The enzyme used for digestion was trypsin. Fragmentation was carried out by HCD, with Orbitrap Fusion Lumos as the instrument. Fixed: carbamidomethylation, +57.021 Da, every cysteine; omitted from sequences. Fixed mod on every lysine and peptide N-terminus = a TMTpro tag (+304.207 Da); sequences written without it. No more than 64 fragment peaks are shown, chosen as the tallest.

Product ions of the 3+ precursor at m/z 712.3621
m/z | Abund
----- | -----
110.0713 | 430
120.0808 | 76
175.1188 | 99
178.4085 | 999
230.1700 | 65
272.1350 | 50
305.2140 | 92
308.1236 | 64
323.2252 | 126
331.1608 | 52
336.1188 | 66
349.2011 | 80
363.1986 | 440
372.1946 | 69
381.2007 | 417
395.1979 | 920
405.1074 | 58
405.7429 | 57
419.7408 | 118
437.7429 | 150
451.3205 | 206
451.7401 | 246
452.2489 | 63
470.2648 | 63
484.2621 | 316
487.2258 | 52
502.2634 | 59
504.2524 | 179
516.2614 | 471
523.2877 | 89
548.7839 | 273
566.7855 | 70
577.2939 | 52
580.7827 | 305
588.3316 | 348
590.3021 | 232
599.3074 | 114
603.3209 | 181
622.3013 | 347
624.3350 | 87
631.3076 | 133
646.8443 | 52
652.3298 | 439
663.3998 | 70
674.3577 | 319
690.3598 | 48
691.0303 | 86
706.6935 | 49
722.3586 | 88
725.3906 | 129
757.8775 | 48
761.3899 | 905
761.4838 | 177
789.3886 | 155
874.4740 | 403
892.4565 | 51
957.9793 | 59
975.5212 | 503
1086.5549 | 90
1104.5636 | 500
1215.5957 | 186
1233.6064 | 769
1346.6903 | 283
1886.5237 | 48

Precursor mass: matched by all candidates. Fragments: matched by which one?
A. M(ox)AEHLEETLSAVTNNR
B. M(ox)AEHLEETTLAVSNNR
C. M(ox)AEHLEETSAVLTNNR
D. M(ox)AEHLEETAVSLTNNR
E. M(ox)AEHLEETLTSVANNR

Answer A: M(ox)AEHLEETLSAVTNNR. b and y ion matches: 21 for A, 16 for B, 17 for C, 17 for D and 18 for E.

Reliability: 0.99
Assigned peaks:
ion	m/z
imm H	110.0713
y1	175.1188
y2-17	272.1350
whole tag	305.2140
y7-18^2	372.1946
y7^2	381.2007
b4^2	395.1979
y8^2	437.7429
b5^2	451.7401
b1	452.2489
y4-17	487.2258
y4	504.2524
b6^2	516.2614
b2	523.2877
b7^2	580.7827
b3-64	588.3316
y5	603.3209
b8-18^2	622.3013
a3	624.3350
b8^2	631.3076
b3	652.3298
y6	674.3577
precursor-64^3	691.0303
precursor-17^3	706.6935
b10-18^2	722.3586
b4-64	725.3906
b11-18^2	757.8775
y7	761.3899
b4	789.3886
y8	874.4740
y9	975.5212
y10-18	1086.5549
y10	1104.5636
y11-18	1215.5957
y11	1233.6064
y12	1346.6903